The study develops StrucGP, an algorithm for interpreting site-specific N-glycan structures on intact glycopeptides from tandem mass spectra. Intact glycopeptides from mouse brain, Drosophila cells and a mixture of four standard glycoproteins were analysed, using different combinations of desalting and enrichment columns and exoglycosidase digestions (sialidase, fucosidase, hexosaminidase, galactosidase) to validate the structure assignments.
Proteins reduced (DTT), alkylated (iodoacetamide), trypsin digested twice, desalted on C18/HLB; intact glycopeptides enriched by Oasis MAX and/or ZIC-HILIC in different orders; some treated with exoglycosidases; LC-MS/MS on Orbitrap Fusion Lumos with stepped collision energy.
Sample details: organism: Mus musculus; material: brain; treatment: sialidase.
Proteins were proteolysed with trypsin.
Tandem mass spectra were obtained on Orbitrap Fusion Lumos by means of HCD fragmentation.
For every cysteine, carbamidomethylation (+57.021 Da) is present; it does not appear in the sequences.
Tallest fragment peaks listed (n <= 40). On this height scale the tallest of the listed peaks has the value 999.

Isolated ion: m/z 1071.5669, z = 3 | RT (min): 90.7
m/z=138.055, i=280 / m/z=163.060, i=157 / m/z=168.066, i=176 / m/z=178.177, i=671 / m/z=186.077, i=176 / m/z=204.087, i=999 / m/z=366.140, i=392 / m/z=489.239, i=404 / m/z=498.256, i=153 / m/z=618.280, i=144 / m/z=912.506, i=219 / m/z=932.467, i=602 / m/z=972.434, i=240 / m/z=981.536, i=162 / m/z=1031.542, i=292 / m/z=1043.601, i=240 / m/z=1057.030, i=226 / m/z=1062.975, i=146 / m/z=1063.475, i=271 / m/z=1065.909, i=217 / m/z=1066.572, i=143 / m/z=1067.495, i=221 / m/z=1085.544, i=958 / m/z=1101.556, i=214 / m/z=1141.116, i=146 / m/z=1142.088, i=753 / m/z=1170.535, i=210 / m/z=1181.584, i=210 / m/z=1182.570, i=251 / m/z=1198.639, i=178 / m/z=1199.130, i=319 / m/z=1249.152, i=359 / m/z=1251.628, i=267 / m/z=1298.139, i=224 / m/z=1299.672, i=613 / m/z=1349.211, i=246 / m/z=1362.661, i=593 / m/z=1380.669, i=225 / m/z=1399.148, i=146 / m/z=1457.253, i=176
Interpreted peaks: 498.26 b_5-H2O; 912.51 b_9-H2O; 932.47 y_9; 981.54 b_19 2+; 1031.54 y_10; 1043.60 b_10; 1057.03 y_20 2+; 1085.54 y_21 2+; 1141.12 b_22 2+; 1142.09 y_22 2+; 1198.64 y_23 2+; 1249.15 y_24 2+; 1251.63 y_12; 1299.67 y_25 2+; 1349.21 y_26 2+; 1362.66 y_13-H2O; 1380.67 y_13; 1457.25 y_28 2+
Ranking:
1. VSISEVTTLLGNVHSPVVEGYVGENISGEVK (strong, 90%)
Monoisotopic mass: 3211.6612 Da | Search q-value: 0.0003 | Taxon: Mus musculus | Neutral mass: 3211.679 Da